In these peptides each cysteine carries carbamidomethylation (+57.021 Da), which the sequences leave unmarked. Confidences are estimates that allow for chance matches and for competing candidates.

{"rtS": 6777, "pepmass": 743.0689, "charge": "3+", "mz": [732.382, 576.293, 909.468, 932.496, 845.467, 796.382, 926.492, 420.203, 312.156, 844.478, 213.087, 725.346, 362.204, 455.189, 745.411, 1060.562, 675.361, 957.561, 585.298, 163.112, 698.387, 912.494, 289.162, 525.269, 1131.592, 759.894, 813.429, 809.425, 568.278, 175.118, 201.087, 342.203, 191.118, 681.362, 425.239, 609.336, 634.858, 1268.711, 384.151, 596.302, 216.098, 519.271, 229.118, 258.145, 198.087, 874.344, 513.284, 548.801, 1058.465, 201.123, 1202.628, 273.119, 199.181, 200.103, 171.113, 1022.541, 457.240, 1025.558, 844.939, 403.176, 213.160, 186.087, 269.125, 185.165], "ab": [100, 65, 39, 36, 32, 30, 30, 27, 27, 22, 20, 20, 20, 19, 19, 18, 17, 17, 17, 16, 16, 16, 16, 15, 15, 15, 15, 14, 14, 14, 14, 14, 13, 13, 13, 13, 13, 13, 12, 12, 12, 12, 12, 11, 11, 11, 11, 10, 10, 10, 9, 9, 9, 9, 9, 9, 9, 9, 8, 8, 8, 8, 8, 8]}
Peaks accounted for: y1+ +R = 175.118, y3+ +GG = 289.162, y4+ +M = 420.203, y5+ +V = 519.271, y6+ +G = 576.293, y7+ +V = 675.361, y8+ +G = 732.382, y9+ +L = 845.467, y10+ +S = 932.496, y11+ +Q = 1060.562, y12+ +A = 1131.592, y13+ +A = 1202.628, b2+ +QS = 216.098, b3+ +G = 273.119, b6+ +QAL = 585.298, b7+ +L = 698.387, b9+ +LD = 926.492, b10+ +V = 1025.558, y4-NH3+ = 403.176, y17-NH3++ = 813.429, b2-H2O+ = 198.087, b4-NH3+ = 384.151, b5-NH3+ = 455.189, b6-NH3+ = 568.278, b7-NH3+ = 681.362, b9-NH3+ = 909.468, int(VA) = 171.113, int(GQ) = 186.087, int(QA) = 200.103, int(SL) = 201.123, int(LD) = 229.118, int(SLG) = 258.145, int(LLD) = 342.203
Possible sequences:
#1 QSGQALLLDVAAQSLGVGVMGGR: very strong, 99%
Calculated monoisotopic mass: 2226.1791 Da
Precursor mass error: +2.6 ppm
Bonds covered: 17 of 22
Protein: DnaK family protein (MXAN_7025, Q1CWT5)
Organism: Myxococcus xanthus
Another precursor seems to contribute: EDTQGDVELAFLLAEAYSQK, 3+, precursor 743.03. Ions: y3+ = 362.204, y4+ = 525.269, y5+ = 596.302, y6+ = 725.346, y7+ = 796.382, b8+ = 874.344, b10+ = 1058.465

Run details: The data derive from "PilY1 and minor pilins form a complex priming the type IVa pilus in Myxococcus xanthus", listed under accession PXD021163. The biological material was derived from Myxococcus xanthus DK 1622. Sample details: strain: DK1622 derivative. Proteolytic enzyme: trypsin. The instrument was Q Exactive.